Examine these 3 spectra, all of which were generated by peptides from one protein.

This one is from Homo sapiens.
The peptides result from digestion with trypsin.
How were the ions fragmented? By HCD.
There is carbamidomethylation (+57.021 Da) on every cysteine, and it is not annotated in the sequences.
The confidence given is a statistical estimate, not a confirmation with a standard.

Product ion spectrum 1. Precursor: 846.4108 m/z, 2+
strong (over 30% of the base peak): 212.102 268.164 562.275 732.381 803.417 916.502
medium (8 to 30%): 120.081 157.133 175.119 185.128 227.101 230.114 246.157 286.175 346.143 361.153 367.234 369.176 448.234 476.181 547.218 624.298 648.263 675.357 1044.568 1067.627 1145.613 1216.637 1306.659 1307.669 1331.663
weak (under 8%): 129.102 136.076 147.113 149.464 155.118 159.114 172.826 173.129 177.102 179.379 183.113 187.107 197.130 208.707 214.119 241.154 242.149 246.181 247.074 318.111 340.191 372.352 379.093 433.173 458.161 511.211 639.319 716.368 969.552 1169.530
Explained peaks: 175.119: y1 +R; 448.234: y3 +CL; 562.275: y4 +N; 675.357: y5 +L; 732.381: y6 +G; 803.417: y7 +A; 916.502: y8 +I; 1044.568: y9 +Q; 1145.613: y10 +T; 1216.637: y11 +A; 1331.663: y12 +D; 230.114: b2 +[Carbamyl]-SV; 361.153: b3 +M; 476.181: b4 +D; 547.218: b5 +A; 648.263: b6 +T; 212.102: b2-H2O; 157.133: int(IA-CO); 185.128: int(IA); 242.149: int(QI); 247.074: int(MD); 318.111: int(MDA); 346.143: int(VMD)
Peptide: [Carbamyl]-SVMDATQIAGLNCLR (very strong, 99%)

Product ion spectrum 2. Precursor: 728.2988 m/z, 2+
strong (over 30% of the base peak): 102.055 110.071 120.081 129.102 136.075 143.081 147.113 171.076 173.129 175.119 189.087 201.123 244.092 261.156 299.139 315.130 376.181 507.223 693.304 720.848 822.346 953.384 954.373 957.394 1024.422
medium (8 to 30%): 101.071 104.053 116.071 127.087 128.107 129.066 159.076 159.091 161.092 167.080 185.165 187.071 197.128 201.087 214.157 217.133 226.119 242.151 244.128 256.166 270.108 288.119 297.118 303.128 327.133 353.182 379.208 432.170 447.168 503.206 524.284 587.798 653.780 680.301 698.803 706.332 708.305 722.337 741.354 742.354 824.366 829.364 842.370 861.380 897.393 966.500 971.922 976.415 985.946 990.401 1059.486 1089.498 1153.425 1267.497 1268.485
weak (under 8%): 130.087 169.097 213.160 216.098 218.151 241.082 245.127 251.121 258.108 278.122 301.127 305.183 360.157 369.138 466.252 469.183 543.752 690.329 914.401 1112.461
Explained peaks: 147.113: y1 +K; 261.156: y2 +N; 376.181: y3 +N[Deamidated]; 507.223: y4 +M; 693.304: y5 +W; 822.346: y6 +E; 953.384: y7 +M; 1024.422: y8 +A; 1267.497: y10 +NE; 189.087: b2 +ST; 303.128: b3 +N; 432.170: b4 +E; 503.206: b5 +A; 129.102: y1-H2O; 130.087: y1-NH3; 244.128: y2-NH3; 171.076: b2-H2O; 161.092: a2; 297.118: int(NEA-H2O); 315.130: int(NEA); 447.168: int(MEW); 102.055: Imm-E; 104.053: Imm-M; 159.091: Imm-W
Peptide: STNEAMEWMN[Deamidated]NK (strong, 95%)

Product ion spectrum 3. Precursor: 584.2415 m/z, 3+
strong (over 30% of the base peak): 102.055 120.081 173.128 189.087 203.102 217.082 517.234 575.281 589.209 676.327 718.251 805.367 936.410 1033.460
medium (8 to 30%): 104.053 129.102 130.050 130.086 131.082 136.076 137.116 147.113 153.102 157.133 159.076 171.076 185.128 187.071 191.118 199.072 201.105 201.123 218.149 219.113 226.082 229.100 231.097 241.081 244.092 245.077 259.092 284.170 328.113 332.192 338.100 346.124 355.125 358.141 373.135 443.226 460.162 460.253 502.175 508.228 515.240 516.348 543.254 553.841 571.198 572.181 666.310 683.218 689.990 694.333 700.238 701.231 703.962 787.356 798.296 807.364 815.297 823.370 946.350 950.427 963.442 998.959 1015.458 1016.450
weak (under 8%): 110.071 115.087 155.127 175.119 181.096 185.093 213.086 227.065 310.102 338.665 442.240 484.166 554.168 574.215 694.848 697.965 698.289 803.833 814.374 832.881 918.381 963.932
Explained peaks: 147.113: y1 +K; 218.149: y2 +A; 332.192: y3 +N; 460.253: y4 +Q; 575.281: y5 +D; 676.327: y6 +T; 338.665: y6 2+; 805.367: y7 +E; 936.410: y8 +M; 1033.460: y9 +P; 517.234: y9 2+; 217.082: b2 +SE; 346.124: b3 +E; 460.162: b4 +N; 589.209: b5 +E; 718.251: b6 +E; 815.297: b7 +P; 946.350: b8 +M; 129.102: y1-H2O; 130.086: y1-NH3; 201.123: y2-NH3; 442.240: y4-H2O; 443.226: y4-NH3; 787.356: y7-H2O; 1015.458: y9-H2O; 508.228: y9-H2O 2+; 199.072: b2-H2O; 328.113: b3-H2O; 571.198: b5-H2O; 572.181: b5-NH3; 700.238: b6-H2O; 701.231: b6-NH3; 189.087: a2; 201.105: int(PM-CO); 203.102: int(ET-CO); 213.086: int(ET-H2O); 226.082: int(EN-H2O); 229.100: int(PM); 231.097: int(ET); 241.081: int(EE-H2O); 244.092: int(EN); 259.092: int(EE); 355.125: int(EEN-H2O); 358.141: int(EPM); 373.135: int(EEN); 502.175: int(EENE); 574.215: int(PMETD); 102.055: Imm-E; 104.053: Imm-M
Peptide: SEENEEPMETDQNAK (very strong, 99%)

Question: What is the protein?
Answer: Heat shock 70 kDa protein 4 (HSPA4, P34932).

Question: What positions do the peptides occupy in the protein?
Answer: SVMDATQIAGLNCLR (155-169), SEENEEPMETDQNAK (503-517), STNEAMEWMNNK (737-748).

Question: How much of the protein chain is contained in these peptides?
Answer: Out of 840 residues, 42; that is 5%.